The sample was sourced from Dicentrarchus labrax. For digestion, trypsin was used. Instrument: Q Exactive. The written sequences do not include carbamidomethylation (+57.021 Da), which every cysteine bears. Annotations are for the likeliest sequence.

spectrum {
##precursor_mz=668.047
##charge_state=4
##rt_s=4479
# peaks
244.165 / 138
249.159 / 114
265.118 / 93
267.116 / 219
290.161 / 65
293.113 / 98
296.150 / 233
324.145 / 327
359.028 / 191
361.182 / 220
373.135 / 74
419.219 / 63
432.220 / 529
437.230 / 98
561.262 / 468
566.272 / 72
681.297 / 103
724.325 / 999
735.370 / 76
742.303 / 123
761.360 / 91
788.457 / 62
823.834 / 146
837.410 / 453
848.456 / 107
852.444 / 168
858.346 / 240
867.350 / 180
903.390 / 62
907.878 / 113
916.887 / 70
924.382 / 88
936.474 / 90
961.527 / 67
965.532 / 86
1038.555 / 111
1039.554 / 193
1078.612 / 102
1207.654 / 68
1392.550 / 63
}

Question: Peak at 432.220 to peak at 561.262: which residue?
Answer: Delta = 129.042; match: glutamate (E) (residue mass 129.043).

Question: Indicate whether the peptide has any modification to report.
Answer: No modification to report.

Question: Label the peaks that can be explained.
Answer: 265.118 [internal YE-CO] | 293.113 [internal YE] | 296.150 [a2] | 324.145 [b2] | 361.182 [y3] | 373.135 [internal EDQ] | 419.219 [b3-H2O] | 432.220 [y4] | 437.230 [b3] | 561.262 [y5] | 566.272 [b4] | 681.297 [b5] | 724.325 [y6] | 742.303 [b11++] | 823.834 [b12++] | 837.410 [y7] | 858.346 [b13-H2O++] | 867.350 [b13++] | 907.878 [b14-H2O++] | 916.887 [b14++] | 924.382 [b7] | 936.474 [y8]

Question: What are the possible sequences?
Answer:
1. HWIEDQDCRDQYSVIYEAGER [99%]

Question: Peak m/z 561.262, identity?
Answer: You are looking at y5 at m/z 561.262, which corresponds to the last 5 residues (EAGER), charge 1+.

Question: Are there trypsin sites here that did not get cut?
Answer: Number missed: 1, directly after R9.

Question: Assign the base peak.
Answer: At m/z 724.325: y6, corresponding to the last 6 residues (YEAGER), charge 1+.

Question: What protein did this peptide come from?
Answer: Eukaryotic translation initiation factor 3 subunit B (EIF3B, A0A8C4FBR0), residues 162 to 182.